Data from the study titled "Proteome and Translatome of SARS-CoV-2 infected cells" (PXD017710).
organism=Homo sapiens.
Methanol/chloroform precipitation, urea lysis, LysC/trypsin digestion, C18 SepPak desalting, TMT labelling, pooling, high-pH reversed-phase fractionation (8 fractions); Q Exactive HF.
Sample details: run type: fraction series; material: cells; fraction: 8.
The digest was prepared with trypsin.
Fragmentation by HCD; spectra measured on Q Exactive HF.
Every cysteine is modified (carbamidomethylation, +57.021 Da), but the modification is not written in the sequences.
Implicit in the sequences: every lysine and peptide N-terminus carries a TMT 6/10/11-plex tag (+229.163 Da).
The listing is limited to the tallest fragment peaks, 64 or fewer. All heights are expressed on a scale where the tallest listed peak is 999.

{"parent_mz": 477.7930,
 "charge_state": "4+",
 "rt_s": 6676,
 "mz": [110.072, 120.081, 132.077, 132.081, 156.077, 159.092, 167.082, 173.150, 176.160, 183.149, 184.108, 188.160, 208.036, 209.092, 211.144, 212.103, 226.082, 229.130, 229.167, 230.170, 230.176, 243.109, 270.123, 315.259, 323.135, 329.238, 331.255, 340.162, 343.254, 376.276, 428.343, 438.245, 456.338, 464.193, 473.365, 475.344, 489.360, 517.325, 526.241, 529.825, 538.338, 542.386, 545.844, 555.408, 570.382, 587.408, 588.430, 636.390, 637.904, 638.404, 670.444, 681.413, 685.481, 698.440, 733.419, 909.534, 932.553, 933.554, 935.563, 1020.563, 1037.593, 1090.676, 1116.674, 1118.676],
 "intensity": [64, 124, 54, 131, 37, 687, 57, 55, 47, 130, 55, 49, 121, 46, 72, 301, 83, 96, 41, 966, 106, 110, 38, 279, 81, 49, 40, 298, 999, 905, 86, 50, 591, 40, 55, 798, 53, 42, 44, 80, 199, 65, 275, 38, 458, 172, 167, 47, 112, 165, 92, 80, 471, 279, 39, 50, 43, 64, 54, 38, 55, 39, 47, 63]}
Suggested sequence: LLNQPNQWPLVK
How sure: confident
Could also be: none in contention
Molecular formula: C84[13C]8H148N20[15N]2O21
Precursor error: +1.6 ppm
Share of listed intensity explained: 73%
Bond coverage: 10 of 11
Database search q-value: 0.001
Species: Homo sapiens
Observed mass: 1907.143 Da
Ion assignments: 343.254 is b1, 230.170 is tag ion, 376.276 is y1, 475.344 is y2, 159.092 is W immonium, 456.338 is b2, 685.481 is y4, 570.382 is b3, 212.103 is int PN, 340.162 is int NQP, 698.440 is b4, 315.259 is a1, 588.430 is y3, 183.149 is int PL-CO, 243.109 is int NQ, 670.444 is a4, 428.343 is a2, 681.413 is b4-NH3, 211.144 is int PL, 542.386 is a3, 1037.593 is b7, 184.108 is int PN-CO, 909.534 is b6, 526.241 is int PNQW, 1020.563 is b7-NH3